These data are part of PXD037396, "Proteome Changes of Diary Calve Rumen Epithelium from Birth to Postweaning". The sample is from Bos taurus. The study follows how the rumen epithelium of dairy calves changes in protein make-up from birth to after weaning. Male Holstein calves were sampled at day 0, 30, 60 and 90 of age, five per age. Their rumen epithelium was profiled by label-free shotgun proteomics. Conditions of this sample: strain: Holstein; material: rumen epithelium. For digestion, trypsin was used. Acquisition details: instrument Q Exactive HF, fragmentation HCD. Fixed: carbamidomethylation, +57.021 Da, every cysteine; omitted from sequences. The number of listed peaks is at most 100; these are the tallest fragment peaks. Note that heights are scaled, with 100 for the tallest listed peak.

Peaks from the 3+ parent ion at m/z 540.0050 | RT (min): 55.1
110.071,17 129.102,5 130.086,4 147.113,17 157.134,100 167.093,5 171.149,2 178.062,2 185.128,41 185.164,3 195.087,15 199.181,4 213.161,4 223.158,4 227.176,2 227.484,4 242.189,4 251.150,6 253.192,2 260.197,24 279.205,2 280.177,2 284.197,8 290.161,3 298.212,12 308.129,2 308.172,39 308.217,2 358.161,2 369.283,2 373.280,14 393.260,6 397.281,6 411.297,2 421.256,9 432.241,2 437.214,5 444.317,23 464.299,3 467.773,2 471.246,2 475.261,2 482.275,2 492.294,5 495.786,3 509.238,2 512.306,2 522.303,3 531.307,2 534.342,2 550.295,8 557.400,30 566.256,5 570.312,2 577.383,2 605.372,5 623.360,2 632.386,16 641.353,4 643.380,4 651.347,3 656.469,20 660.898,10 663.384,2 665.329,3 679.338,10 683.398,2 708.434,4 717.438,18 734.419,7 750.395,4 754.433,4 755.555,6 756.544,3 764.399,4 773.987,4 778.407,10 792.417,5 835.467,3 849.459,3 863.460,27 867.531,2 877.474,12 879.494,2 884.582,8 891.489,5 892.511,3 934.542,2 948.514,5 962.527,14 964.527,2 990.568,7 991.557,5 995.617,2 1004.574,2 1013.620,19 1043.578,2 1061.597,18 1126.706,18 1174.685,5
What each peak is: 147.113 (y1 +K) | 260.197 (y2 +L) | 373.280 (y3 +L) | 444.317 (y4 +A) | 557.400 (y5 +L) | 279.205 (y5^2+) | 656.469 (y6 +V) | 884.582 (y8 +EV) | 1013.620 (y9 +E) | 1126.706 (y10 +L) | 632.386 (y11^2+ +H) | 660.898 (y12^2+ +G) | 717.438 (y13^2+ +L) | 773.987 (y14^2+ +L) | 185.128 (b2 +AL) | 298.212 (b3 +L) | 492.294 (b5 +GH) | 605.372 (b6 +L) | 734.419 (b7 +E) | 863.460 (b8 +E) | 962.527 (b9 +V) | 1061.597 (b10 +V) | 531.307 (b10^2+) | 1174.685 (b11 +L) | 623.360 (b12^2+ +A) | 129.102 (y1-18) | 130.086 (y1-17) | 995.617 (y9-18) | 708.434 (y13-18^2+) | 1043.578 (b10-18) | 522.303 (b10-18^2+) | 157.134 (a2) | 464.299 (a5) | 577.383 (a6) | 835.467 (a8) | 167.093 (internal GH-28) | 185.164 (internal VL-28) | 195.087 (internal GH) | 199.181 (internal LL-28) | 213.161 (internal VL) | 227.176 (internal LL) | 251.150 (internal HL) | 284.197 (internal LLG) | 308.172 (internal LGH) | 358.161 (internal EEV) | 397.281 (internal VLAL) | 411.297 (internal LALL) | 421.256 (internal LLGH) | 437.214 (internal GHLE) | 471.246 (internal LEEV) | 509.238 (internal HLEE) | 110.071 (Imm-H)
Peptide matches:
1) ALLGHLEEVVLALLK [high]
Error: +4.1 ppm | Share of listed intensity explained: 78% | Bond coverage: 14 of 14 | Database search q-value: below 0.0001 | Measured neutral mass: 1616.993 Da | Residues whose order the peaks leave open: none